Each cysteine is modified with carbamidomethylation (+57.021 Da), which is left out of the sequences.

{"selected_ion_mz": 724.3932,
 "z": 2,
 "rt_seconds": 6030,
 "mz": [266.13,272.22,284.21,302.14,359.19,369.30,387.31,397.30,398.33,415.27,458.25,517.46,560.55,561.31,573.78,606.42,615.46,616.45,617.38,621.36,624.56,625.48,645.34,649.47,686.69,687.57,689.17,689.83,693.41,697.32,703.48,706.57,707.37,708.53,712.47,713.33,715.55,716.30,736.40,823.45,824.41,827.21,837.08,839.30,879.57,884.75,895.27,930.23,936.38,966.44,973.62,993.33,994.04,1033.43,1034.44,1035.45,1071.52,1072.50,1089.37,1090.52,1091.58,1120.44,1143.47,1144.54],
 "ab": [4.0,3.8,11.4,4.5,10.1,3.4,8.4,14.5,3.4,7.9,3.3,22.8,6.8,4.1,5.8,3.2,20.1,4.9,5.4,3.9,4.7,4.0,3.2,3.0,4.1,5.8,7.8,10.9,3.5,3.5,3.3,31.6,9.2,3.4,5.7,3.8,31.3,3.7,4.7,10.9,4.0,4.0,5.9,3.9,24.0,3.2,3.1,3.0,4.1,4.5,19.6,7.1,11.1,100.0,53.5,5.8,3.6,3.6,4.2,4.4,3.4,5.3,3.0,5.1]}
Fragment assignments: 272.22 y2 +PR | 359.19 y3 +S | 458.25 y4 +V | 621.36 y5 +Y | 736.40 y6 +D | 823.45 y7 +S | 1033.43 y9 +PL | 517.46 y9++ | 573.78 y10++ +L | 302.14 b3 +LST | 415.27 b4 +L | 712.47 b7 +PLS | 615.46 y11-H2O++ | 284.21 b3-H2O | 397.30 b4-H2O | 1071.52 b10-H2O | 387.31 a4 | 715.55 precursor-H2O++ | 398.33 b4-H2O 13C | 824.41 y7 13C | 1034.44 y9 13C
Call: LSTLPLSDYVSPR
Probability correct: 0.99
Calculated mass: 1446.7718 Da
Explained intensity: 56%
Bond coverage: 8 of 12
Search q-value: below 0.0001
Measured neutral mass: 1446.772 Da
Order not shown by the fragments: L1-T3, P5-L6, P12-R13

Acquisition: Derived from Magallana gigas. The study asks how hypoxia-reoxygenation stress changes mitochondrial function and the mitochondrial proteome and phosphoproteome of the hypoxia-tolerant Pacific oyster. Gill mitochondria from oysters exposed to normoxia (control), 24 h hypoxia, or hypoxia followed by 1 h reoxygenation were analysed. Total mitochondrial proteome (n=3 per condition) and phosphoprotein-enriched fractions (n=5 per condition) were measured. Sample details: material: gill mitochondria; extract: phosphoprotein-enriched mitochondrial proteins. Protein cleavage by trypsin. Fragmentation mode: CID. MS2 resolution: low (0.5 m/z tolerance).